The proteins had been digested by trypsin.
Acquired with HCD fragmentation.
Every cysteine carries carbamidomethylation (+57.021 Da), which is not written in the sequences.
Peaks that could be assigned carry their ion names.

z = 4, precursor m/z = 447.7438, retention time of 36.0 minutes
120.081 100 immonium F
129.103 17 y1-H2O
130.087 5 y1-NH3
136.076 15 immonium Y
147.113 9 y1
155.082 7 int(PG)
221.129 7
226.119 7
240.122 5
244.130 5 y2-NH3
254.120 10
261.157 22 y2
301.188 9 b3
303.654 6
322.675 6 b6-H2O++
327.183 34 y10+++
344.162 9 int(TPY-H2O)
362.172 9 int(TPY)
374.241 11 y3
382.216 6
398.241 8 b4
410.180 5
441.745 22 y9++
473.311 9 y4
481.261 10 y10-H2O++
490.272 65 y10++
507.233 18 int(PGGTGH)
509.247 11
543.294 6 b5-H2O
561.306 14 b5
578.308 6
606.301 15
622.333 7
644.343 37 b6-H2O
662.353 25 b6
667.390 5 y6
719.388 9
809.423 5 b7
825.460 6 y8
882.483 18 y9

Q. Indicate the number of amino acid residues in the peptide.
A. Residue count: 17.

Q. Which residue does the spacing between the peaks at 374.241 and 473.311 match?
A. A difference of 99.070 is observed; it matches valine (V), residue mass 99.068.

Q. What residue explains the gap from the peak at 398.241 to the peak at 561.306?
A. The gap comes to 163.065. The residue that fits is tyrosine (Y), residue mass 163.063.

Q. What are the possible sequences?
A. {"KATPYTFPGGTGHVINK": "99%"}